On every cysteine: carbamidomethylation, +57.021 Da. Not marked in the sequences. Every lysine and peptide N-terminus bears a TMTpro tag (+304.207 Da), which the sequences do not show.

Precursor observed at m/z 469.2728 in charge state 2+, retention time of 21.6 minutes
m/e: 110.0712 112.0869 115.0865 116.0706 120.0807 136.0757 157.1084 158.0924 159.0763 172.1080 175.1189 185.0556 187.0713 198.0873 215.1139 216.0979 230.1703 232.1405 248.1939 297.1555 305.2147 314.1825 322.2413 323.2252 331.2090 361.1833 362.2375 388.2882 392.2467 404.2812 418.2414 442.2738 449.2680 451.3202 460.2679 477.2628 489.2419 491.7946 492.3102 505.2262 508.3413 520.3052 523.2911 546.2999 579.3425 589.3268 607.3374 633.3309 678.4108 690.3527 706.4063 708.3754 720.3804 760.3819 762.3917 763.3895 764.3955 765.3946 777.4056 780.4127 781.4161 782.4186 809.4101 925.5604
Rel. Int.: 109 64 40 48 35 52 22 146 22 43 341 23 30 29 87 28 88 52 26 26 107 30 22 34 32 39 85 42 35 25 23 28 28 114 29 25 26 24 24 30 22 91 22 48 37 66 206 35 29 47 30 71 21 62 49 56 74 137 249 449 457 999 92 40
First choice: SGASVGR
Match probability: 0.99
Mods: only the fixed ones | Elemental formula: C32[13C]7H69N11[15N]2O13 | Precursor mass error: -0.3 ppm | Neutral mass: 936.531 Da
Annotation:
112.09	imm. R-NH3
157.11	y1-H2O
158.09	y1-NH3
175.12	y1
198.09	int(GAS-H2O)
215.11	y2-NH3
216.10	int(GAS)
232.14	y2
305.21	intact tag
314.18	y3-NH3
331.21	y3
392.25	b1
418.24	y4
449.27	b2
460.27	p-H2O²⁺
492.31	a3
520.31	b3
546.30	y6
579.34	a4
589.33	b4-H2O
607.34	b4
678.41	a5
706.41	b5

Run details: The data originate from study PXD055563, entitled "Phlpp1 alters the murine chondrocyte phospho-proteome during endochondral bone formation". Sample from Mus musculus. Conditions of this sample: material: chondrocytes; extract: total protein (unenriched); fraction: 07. Proteolysis was carried out with trypsin. What were the spectra measured on? Orbitrap Fusion Lumos.